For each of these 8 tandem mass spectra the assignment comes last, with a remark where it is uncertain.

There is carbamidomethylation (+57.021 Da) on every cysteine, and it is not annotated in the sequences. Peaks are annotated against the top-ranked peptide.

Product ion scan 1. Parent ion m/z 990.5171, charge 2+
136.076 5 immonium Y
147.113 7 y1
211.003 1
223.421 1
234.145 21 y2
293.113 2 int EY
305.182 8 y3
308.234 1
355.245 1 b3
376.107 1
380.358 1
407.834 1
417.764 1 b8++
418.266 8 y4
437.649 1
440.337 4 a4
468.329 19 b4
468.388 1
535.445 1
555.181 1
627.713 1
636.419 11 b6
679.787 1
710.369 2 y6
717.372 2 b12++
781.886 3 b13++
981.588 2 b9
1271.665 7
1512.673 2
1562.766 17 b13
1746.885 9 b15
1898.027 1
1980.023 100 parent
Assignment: RVVIPAPTFCEYELASK (confident, 99%)

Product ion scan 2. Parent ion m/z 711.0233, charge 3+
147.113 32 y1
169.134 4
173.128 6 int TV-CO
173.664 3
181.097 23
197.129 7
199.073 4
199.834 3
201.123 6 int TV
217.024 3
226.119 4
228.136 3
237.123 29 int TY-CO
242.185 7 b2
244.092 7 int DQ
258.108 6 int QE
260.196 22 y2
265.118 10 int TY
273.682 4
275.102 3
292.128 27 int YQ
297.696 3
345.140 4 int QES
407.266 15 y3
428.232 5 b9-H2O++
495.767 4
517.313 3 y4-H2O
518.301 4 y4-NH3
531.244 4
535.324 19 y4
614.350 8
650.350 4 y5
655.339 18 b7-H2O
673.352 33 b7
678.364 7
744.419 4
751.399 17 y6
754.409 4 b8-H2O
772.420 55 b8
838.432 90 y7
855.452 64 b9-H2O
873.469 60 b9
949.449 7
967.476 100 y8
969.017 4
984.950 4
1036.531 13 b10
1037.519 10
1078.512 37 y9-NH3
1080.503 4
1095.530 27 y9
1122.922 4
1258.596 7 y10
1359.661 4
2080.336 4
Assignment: KLGADSTVTYQESTDQFIK (confident, 99%)

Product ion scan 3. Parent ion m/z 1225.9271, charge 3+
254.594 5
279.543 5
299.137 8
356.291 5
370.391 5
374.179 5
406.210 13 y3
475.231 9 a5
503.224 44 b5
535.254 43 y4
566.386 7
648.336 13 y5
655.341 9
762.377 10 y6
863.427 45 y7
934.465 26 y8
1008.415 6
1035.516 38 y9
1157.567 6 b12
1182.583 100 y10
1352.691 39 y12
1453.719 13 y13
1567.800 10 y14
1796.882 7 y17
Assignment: GSAWTPTTGNAITMTFIETGANTGIFTATNIEMQK (fairly confident, 90%)

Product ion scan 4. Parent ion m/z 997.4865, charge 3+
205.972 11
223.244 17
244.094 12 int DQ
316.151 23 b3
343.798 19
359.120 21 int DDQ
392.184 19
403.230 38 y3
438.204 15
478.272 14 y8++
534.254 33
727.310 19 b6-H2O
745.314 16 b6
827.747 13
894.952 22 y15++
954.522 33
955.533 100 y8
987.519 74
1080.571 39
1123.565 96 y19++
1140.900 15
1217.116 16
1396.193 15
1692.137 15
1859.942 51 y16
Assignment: TVDDQWSWLAYAGLWQDPLRADLDR (fairly confident, 90%)

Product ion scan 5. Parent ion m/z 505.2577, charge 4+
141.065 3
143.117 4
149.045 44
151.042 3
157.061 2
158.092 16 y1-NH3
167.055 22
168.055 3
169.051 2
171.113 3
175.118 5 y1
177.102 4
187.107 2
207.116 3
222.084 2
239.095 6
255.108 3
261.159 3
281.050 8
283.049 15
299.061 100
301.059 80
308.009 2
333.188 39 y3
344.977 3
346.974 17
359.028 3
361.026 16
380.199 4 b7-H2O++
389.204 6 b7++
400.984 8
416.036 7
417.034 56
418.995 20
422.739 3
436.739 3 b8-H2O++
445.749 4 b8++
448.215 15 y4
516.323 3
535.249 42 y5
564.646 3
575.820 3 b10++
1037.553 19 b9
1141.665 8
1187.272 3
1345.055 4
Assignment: ELGRHPSIFLEGFSDGTR (fairly confident, 90%)

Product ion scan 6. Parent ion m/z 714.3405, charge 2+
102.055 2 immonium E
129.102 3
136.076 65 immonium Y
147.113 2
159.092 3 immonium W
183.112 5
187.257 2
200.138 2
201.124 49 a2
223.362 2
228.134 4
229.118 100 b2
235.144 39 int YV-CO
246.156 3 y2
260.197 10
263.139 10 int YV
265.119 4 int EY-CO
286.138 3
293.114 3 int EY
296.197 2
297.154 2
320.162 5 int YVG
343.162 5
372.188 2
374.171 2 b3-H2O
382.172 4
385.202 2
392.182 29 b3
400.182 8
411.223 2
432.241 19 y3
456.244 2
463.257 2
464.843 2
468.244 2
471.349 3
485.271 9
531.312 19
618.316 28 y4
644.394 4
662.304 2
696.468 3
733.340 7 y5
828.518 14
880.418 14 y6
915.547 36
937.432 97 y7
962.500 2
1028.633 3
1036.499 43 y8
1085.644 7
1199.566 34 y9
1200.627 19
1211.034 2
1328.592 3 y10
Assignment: VEYVGFDWWRA (confident, 99%)

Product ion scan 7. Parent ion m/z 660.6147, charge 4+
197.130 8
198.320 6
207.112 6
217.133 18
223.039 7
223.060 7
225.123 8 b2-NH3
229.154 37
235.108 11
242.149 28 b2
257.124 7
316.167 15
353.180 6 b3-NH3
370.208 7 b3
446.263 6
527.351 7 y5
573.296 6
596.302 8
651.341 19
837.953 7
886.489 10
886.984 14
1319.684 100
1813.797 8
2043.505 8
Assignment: LQQLAPFAPWDGRDFEKLPVLAK (tentative, 60%)

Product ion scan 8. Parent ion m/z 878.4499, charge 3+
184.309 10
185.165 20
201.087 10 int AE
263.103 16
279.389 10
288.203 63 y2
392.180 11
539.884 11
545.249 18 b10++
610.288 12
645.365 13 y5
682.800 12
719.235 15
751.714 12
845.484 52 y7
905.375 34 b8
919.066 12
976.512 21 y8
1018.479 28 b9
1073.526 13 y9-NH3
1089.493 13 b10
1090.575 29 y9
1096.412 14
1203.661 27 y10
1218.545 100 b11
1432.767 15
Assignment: RVSECASDIAEIVLNMTVQQTIR (fairly confident, 90%)

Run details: Origin (species): Nitrososphaera viennensis EN76. Proteolysis: trypsin. Instrument for these spectra: Q Exactive Plus. The software merged each recognised isotope cluster into one peak at charge 1.